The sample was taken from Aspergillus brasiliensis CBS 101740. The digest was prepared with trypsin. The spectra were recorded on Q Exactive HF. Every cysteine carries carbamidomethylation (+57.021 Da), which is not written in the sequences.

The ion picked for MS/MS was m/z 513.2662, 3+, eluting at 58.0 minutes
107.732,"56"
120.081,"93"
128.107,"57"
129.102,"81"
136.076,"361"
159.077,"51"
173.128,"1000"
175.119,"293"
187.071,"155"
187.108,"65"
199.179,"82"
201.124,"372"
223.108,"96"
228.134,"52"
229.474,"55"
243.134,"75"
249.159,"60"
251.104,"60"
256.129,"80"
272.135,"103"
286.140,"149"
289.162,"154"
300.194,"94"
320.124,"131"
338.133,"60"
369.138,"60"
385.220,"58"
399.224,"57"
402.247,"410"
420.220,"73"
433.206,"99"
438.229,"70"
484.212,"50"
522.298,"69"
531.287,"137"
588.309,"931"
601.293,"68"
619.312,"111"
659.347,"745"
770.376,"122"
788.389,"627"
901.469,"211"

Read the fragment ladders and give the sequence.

The precursor appears at m/z 513.2662 with charge 3+; its neutral mass is 1536.777 Da.

Series: y; read from: C-terminus; start: water plus a proton (19.018):
y1 175.119: +156.101 = R
y2 289.162: +114.043 = N
y3 402.247: +113.085 = L/I
y4 531.287: +129.040 = E
y5 588.309: +57.022 = G
y6 659.347: +71.038 = A
y7 788.389: +129.042 = E
y8 901.469: +113.080 = L/I
From the end of the y ladder to the whole peptide (MH+): 636.32 = an unread stretch

b series from the N-terminal end, starting value H+ (1.007):
b2 201.124: +200.117 = a gap that may be L/I + S, or T + V (this step gives no order)
b3 300.194: +99.070 = V

Joining the ladders at b 300.194 and y 901.469: 337.13 = an unread stretch

Result: <200.117>V<337.13>LEAGELNR, incomplete where a mass is shown. Any L could be I.

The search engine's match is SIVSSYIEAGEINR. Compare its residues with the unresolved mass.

200.117 Da is SI, whose residues add up to 200.116.
337.13 Da is SSY, whose residues add up to 337.127.
The whole peptide comes to 1536.778 Da, against 1536.777 measured.

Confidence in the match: almost certain
Annotated peaks: immonium Y at 136.08, int GE-CO at 159.08, a2 at 173.13, y1 at 175.12, int GE at 187.07, int VS at 187.11, b2 at 201.12, int SY-CO at 223.11, int IN at 228.13, int IE at 243.13, int SY at 251.10, y2-NH3 at 272.14, y2 at 289.16, b3 at 300.19, int SSY-H2O at 320.12, int SSY at 338.13, y3-NH3 at 385.22, y3 at 402.25, y4 at 531.29, y5 at 588.31, b6-H2O at 619.31, y6 at 659.35, y7-H2O at 770.38, y7 at 788.39, y8 at 901.47